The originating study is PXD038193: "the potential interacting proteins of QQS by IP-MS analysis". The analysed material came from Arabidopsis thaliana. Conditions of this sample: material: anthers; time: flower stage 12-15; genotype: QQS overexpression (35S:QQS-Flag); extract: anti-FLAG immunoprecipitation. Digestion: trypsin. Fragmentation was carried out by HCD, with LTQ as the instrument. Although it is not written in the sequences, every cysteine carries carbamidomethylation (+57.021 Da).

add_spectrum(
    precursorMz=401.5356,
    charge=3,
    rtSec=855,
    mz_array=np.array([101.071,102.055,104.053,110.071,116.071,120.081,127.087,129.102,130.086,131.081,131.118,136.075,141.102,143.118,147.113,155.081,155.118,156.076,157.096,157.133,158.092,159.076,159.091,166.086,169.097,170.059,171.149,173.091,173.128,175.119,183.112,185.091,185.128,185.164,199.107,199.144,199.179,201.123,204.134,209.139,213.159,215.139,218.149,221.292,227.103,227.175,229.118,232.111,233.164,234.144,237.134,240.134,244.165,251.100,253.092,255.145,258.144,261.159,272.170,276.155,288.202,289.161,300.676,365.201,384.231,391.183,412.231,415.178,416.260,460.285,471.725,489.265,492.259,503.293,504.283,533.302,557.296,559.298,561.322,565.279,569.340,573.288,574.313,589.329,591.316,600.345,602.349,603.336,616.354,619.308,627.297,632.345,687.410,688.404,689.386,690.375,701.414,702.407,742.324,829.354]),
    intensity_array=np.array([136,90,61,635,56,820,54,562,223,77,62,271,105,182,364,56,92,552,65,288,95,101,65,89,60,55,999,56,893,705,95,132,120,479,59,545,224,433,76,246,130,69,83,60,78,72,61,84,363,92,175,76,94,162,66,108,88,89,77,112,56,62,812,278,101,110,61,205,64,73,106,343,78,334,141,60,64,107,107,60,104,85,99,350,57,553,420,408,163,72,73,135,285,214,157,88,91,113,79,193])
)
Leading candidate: LFISDSNHNR (prob. 99%)
Modifications: none; Calculated mass: 1201.5840 Da; Precursor error: +0.8 ppm; Share of listed intensity explained: 18%; Backbone bonds with an ion: 6 of 9; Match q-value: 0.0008; Neutral mass: 1201.585 Da; Order taken from the database: L1-F2, S6-H8
Peak labels: 110.071 immonium H, 120.081 immonium F, 158.092 y1-NH3, 175.119 y1, 233.164 a2, 261.159 b2, 289.161 y2, 415.178 y7++, 471.725 y8++, 627.297 y5, 742.324 y6, 829.354 y7